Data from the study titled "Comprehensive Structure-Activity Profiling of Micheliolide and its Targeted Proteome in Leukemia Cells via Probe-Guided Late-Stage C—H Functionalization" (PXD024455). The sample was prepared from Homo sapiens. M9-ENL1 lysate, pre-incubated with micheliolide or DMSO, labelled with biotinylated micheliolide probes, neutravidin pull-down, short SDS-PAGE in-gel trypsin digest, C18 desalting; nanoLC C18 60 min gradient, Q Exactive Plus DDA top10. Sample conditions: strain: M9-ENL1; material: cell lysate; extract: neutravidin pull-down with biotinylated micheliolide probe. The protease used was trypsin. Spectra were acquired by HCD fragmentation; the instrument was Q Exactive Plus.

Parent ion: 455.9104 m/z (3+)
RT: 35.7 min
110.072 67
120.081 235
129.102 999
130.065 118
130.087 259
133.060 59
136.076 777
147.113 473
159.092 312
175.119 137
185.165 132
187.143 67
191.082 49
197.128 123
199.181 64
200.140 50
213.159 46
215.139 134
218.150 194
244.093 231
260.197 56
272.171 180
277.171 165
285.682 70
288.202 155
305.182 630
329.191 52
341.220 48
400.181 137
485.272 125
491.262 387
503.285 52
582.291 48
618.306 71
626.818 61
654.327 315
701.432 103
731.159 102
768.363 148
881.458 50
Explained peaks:
y1 147.113
y2 218.150
y3 305.182
y4 491.262
y5 654.327
y6 768.363
y7 881.458
y10(2+) 626.818
b4 485.272
y1-H2O 129.102
y1-NH3 130.087
y2-H2O 200.140
y10-NH3(2+) 618.306
int. DQ 244.093
immonium Y 136.076
immonium W 159.092
Peptide call: IKDQLNYWSAK [99%]
Theoretical neutral mass: 1364.7089 Da; Bond coverage: 8 of 10; Source protein: [F-actin]-monooxygenase MICAL1 (MICAL1, Q8TDZ2); Residues: 51-61; Protein's organism: Homo sapiens; Neutral mass: 1364.709 Da; Order not shown by the fragments: K2-Q4